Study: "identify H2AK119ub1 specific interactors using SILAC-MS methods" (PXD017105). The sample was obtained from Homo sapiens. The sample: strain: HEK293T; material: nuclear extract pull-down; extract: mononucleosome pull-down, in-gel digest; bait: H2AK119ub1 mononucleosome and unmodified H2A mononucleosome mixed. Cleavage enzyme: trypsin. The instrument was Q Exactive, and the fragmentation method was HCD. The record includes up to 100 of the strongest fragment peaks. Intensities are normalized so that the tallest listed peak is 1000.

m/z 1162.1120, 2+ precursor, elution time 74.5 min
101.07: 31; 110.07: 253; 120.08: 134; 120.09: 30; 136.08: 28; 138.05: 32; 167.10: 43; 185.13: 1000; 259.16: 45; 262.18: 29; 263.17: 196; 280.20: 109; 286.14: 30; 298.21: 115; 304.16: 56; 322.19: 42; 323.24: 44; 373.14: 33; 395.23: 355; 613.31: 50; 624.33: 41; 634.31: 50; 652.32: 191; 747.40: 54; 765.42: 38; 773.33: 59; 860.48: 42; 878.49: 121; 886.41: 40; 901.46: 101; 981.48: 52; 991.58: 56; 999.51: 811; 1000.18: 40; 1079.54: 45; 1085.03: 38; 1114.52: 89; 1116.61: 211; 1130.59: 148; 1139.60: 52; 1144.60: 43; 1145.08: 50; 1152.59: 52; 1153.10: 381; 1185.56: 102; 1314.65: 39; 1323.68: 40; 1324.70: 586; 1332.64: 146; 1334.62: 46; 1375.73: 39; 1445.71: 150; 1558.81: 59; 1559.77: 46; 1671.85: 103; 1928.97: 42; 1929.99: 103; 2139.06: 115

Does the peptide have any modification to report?
Yes: a heavy SILAC label on R2, carbamidomethylation on C14 and a heavy SILAC label on R18.

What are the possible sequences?
1. LR(+10.01)DQELILFADLLC(+57.02)QYHR(+10.01) (prob. 0.99)

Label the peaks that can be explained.
y1 +R(+10.01) = 185.13 | y2 +H = 322.19 | y4 +QY = 613.31 | y5 +C(+57.02) = 773.33 | y6 +L = 886.41 | y7 +L = 999.51 | y8 +D = 1114.52 | y9 +A = 1185.56 | y10 +F = 1332.64 | y11 +L = 1445.71 | y12 +I = 1558.81 | y15 +QEL = 1928.97 | b2 +LR(+10.01) = 280.20 | b3 +D = 395.23 | b5 +QE = 652.32 | b6 +L = 765.42 | b7 +I = 878.49 | b8 +L = 991.58 | b11 +FAD = 1324.70 | b17 = 2139.06 | y10-H2O = 1314.65 | b2-NH3 = 263.17 | b6-H2O = 747.40 | b7-H2O = 860.48 | a5 = 624.33 | precursor-H2O^2+ = 1153.10 | int DQE = 373.14 | Imm-Q = 101.07 | Imm-H = 110.07 | Imm-F = 120.08 | Imm-Y = 136.08